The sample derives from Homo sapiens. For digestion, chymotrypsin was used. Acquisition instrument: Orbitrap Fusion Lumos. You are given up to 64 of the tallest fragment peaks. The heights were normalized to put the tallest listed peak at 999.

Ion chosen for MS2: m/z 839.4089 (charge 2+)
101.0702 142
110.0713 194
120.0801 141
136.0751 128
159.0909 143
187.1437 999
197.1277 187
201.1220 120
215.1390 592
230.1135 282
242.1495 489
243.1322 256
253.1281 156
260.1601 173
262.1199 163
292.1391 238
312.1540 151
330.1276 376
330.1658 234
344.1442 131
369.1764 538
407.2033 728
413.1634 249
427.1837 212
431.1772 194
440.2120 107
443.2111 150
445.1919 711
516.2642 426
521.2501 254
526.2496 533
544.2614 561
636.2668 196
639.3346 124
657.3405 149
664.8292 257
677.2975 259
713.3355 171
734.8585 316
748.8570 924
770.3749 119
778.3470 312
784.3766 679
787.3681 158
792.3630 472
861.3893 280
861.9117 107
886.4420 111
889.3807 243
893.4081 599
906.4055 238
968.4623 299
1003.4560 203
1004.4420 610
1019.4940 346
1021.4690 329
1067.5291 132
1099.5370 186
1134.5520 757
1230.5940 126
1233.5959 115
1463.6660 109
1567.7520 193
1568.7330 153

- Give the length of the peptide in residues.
  Peptide length = 16 residues.

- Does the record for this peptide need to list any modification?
  No, there is none to report.

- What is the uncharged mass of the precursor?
  Neutral mass = 2 × (m/z − 1.00728) = 1676.803 Da.

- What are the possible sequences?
  1) TLDDVIQTGVDNPGHP | 99%

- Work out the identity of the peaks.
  {"Imm-Q": 101.0702, "Imm-H": 110.0713, "a2": 187.1437, "b2-H2O": 197.1277, "b2": 215.1390, "internal QT": 230.1135, "internal IQ": 242.1495, "y2": 253.1281, "y3-H2O": 292.1391, "b3-H2O": 312.1540, "internal DDV": 330.1276, "b3": 330.1658, "internal LDD": 344.1442, "y4": 407.2033, "b4-H2O": 427.1837, "internal LDDV": 443.2111, "b4": 445.1919, "a5": 516.2642, "y5": 521.2501, "b5-H2O": 526.2496, "b5": 544.2614, "y6": 636.2668, "b6-H2O": 639.3346, "b6": 657.3405, "y8": 792.3630, "b8": 886.4420, "y9": 893.4081, "y10-H2O": 1003.4560, "y10-NH3": 1004.4420, "y10": 1021.4690, "y11": 1134.5520, "y14": 1463.6660}

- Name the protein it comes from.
  Creatine kinase B-type (CKB, P12277), residues 52 to 67.

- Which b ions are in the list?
  b2, b3, b4, b5, b6 and b8.

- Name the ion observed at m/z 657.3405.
  The signal at m/z 657.3405 corresponds to b6, namely the first 6 residues (TLDDVI), charge 1+.